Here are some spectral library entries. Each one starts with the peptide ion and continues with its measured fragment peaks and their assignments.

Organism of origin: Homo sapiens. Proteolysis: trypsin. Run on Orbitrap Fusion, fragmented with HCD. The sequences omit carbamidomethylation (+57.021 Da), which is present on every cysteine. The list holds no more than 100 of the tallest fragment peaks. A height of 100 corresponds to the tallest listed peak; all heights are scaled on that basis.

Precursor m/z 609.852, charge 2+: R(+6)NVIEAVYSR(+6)
[
120.080 <5>
129.102 <7>
133.686 <3>
136.075 <17> <immonium Y>
142.683 <5>
142.721 <6>
142.733 <9>
142.879 <4>
143.019 <4>
143.118 <25>
163.127 <6> <y1-H2O>
163.840 <5>
164.110 <5> <y1-NH3>
171.113 <22>
175.095 <6>
177.041 <4>
181.138 <14> <y1>
201.123 <5>
204.134 <4>
210.024 <13>
223.012 <5>
242.720 <6>
251.143 <10> <y2-NH3>
262.604 <4>
327.130 <8>
375.711 <13>
378.142 <11>
396.424 <5>
396.483 <5>
414.207 <6> <y3-NH3>
438.276 <6>
467.188 <6>
472.748 <7>
518.729 <5>
521.774 <8>
522.311 <23>
556.287 <5>
557.304 <6>
591.853 <5>
600.848 <16> <precursor-H2O²⁺>
601.342 <100> <y5>
601.449 <7>
618.367 <11> <b5>
619.303 <8>
620.311 <9>
637.336 <50>
689.402 <9> <b6>
730.398 <10>
733.387 <10>
744.399 <5>
750.420 <66>
760.475 <9> <a7>
788.474 <25> <b7>
843.476 <9> <y7>
847.438 <10>
879.461 <7>
880.477 <10>
920.528 <59>
942.540 <8> <y8>
951.526 <7> <b8>
977.540 <9>
992.544 <9>
1038.574 <7> <b9>
1041.555 <12>
1056.576 <15> <y9>
1158.641 <7>
1159.626 <6>
]
Probability: 0.99

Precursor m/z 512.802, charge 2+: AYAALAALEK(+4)
[
120.081 <8>
133.061 <2>
136.076 <63> <immonium Y>
137.116 <3>
142.986 <3>
143.056 <3>
143.083 <3> <AA internal>
143.107 <4>
143.120 <5>
143.144 <2>
143.169 <3>
143.217 <3>
143.230 <3>
151.138 <4> <y1>
164.279 <3>
172.358 <2>
185.128 <6> <AL internal>
207.113 <100> <a2>
211.009 <12>
221.131 <3>
235.107 <46> <b2>
243.465 <3>
256.165 <15> <AAL internal>
261.118 <3>
262.169 <5> <y2-H2O>
280.180 <8> <y2>
285.154 <3>
306.146 <25> <b3>
327.204 <18> <AALA internal>
369.255 <5>
377.182 <4> <b4>
385.209 <4> <AALE internal>
393.267 <11> <y3>
398.241 <16>
440.293 <4>
464.301 <16> <y4>
483.330 <5>
506.376 <4>
535.339 <25> <y5>
648.422 <23> <y6>
719.460 <40> <y7>
789.499 <6>
790.498 <77> <y8>
790.663 <4>
954.579 <3>
]
Probability: 0.99

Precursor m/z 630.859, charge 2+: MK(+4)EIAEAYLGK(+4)
[
120.080 <13>
125.547 <6>
125.572 <6>
129.102 <7>
132.121 <7>
133.127 <93> <y1-H2O>
133.779 <8>
134.112 <9> <y1-NH3>
136.075 <29> <immonium Y>
137.117 <13>
142.811 <8>
142.834 <10>
142.846 <16>
151.137 <12> <y1>
159.112 <10>
172.100 <9>
173.430 <18>
178.052 <11>
181.139 <11>
185.127 <11>
187.144 <9>
190.169 <8>
199.072 <12>
208.159 <20> <y2>
210.025 <100>
211.009 <13>
212.041 <11>
216.098 <10>
223.186 <9>
235.074 <8>
243.018 <9>
264.168 <24> <b2>
264.199 <9>
274.716 <8>
299.138 <13>
310.273 <10>
321.242 <21> <y3>
328.207 <15>
363.130 <12>
385.090 <13>
393.210 <29> <b3>
427.276 <10>
444.799 <11>
445.927 <9>
484.310 <10> <y4>
486.290 <10>
507.300 <21>
540.302 <9>
541.322 <36>
548.280 <11>
565.339 <14> <y10²⁺>
565.842 <21>
571.026 <10>
583.826 <10>
620.382 <11>
621.388 <17>
640.387 <33>
663.338 <10>
677.319 <11>
682.317 <12>
684.394 <11> <y6>
686.458 <12>
733.465 <22>
734.471 <22>
755.427 <41> <y7>
769.427 <46>
781.397 <12>
832.538 <16>
844.452 <14>
868.503 <43> <y8>
880.468 <11>
898.466 <54>
932.479 <12>
933.442 <11>
997.545 <82> <y9>
1003.509 <24>
1026.536 <36>
1113.559 <24>
1129.675 <16> <y10>
]
Probability: 0.99